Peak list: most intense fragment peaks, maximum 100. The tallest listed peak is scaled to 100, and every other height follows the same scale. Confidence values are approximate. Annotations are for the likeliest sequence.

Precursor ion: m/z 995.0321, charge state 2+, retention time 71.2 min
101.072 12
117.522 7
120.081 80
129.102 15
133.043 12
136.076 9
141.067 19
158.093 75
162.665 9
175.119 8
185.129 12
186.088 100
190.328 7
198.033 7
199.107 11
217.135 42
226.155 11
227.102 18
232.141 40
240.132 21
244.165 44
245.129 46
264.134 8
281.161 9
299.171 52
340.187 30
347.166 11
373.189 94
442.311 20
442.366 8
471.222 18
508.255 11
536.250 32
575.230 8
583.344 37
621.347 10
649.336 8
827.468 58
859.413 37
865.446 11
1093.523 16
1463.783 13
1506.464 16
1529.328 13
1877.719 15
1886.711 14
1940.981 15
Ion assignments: y2 +PK = 244.165, y5 +PEL = 583.344, y7 +PF = 827.468, b2 +NA = 186.088, b3 +I = 299.171, y1-H2O = 129.102, y2-H2O = 226.155, b3-H2O = 281.161, a2 = 158.093, internal PEL = 340.187, internal PFQ = 373.189, internal PFPE = 471.222, internal PFQY = 536.250, internal PFQYI = 649.336, immonium Q = 101.072, immonium F = 120.081, immonium Y = 136.076
Likeliest peptide: NAIPFQYISQPFPELPK (0.90)
Elemental formula: C96H141N21O25
Calculated monoisotopic mass: 1988.0407 Da
Share of listed intensity explained: 59%
Backbone bonds with an ion: 5 of 16
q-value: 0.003
Observed mass: 1988.050 Da
Stretches of unproven order: N1-A2, P4-Q10, P11-F12, P13-L15, P16-K17

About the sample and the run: Conditions of this sample: material: cell pellet. Protein cleavage by trypsin. Tandem mass spectra were obtained on Q Exactive.